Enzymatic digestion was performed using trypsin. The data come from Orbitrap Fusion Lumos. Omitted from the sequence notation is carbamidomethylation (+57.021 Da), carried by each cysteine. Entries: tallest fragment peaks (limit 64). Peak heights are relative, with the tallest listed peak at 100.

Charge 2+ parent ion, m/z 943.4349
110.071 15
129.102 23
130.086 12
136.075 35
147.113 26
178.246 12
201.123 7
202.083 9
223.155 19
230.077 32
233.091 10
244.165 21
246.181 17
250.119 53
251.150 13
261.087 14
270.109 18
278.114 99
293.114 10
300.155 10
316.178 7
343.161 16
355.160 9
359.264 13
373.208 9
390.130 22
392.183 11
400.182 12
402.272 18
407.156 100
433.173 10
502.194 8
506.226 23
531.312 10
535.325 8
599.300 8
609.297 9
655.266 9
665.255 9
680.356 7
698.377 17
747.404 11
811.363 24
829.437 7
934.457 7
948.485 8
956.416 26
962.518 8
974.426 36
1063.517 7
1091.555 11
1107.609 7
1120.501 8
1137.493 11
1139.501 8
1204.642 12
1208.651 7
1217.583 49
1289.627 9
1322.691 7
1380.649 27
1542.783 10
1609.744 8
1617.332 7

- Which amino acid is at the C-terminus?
  K, that is, lysine.

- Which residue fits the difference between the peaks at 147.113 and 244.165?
  Taking the difference yields 97.052, in agreement with proline (P), residue mass 97.053.

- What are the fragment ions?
  147.113 (y1), 244.165 (y2), 535.325 (y4), 948.485 (y7), 1063.517 (y8), 1217.583 (y10), 609.297 (y10++), 1380.649 (y11), 278.114 (b2), 407.156 (b3), 506.226 (b4), 129.102 (y1-H2O), 130.086 (y1-NH3), 261.087 (b2-NH3), 390.130 (b3-NH3), 250.119 (a2), 270.109 (int(PGD)), 293.114 (int(YE)), 392.183 (int(YEV)), 433.173 (int(YPGD)), 136.075 (Y immonium)

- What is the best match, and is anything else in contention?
  1) NYEVYPGDYSYKYPK: 99%

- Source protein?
  S9 family peptidase (CUB97_08910, A0A2M8MAU8), residues 233 to 247; the same sequence is also encoded elsewhere (other genes: 13).